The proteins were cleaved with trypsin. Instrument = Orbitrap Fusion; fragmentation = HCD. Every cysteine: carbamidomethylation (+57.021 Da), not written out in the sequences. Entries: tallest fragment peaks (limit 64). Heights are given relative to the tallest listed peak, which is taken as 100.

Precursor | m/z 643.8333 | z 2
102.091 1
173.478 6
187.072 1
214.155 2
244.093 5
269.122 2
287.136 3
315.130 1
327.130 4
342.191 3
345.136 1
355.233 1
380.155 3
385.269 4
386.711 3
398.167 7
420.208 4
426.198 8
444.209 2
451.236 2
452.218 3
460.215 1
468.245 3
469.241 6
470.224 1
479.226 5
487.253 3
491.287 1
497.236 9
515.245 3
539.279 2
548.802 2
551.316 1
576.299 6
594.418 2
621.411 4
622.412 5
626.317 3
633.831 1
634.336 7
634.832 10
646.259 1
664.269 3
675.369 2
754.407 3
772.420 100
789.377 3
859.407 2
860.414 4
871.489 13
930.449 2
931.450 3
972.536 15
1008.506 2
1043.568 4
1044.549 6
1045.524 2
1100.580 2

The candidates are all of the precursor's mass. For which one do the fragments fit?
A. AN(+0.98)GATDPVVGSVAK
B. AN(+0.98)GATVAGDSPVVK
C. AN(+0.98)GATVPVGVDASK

Result: C, AN(+0.98)GATVPVGVDASK. Matched b and y fragment ions: 7 for A, 10 for B and 12 for C.

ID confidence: almost certain
Assignments: 420.208 y4, 576.299 y6, 675.369 y7, 772.420 y8, 386.711 y8 2+, 871.489 y9, 972.536 y10, 1043.568 y11, 187.072 b2, 244.093 b3, 315.130 b4, 515.245 b6, 754.407 y8-H2O, 398.167 b5-H2O, 497.236 b6-H2O, 287.136 a4, 487.253 a6, 634.832 parent-H2O 2+, 468.245 PVGVD internal, 539.279 PVGVDA internal